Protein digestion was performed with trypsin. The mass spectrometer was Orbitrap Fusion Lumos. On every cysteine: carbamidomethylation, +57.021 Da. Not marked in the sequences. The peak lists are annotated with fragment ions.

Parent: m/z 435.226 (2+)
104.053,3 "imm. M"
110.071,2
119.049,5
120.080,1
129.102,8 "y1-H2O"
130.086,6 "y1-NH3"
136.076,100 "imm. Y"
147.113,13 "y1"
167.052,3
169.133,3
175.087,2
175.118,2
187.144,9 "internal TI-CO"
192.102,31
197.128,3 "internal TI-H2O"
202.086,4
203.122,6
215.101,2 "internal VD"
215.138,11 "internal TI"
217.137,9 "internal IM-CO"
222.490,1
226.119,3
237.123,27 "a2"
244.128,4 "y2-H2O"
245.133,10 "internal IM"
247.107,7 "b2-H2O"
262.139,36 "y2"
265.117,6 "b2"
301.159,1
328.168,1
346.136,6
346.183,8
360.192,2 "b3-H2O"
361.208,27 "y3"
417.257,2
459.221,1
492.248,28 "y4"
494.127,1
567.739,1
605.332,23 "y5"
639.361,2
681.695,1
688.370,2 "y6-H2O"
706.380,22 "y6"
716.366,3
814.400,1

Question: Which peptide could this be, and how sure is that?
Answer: YTIMVDK
Probability correct: 99%
Lower-ranked matches: none

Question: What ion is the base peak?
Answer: The m/z 136.076 peak is imm. Y, meaning the immonium ion of tyrosine.

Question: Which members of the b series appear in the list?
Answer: b2.

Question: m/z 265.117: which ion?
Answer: Assignment for m/z 265.117: b2, i.e. the first 2 residues (YT), charge 1+.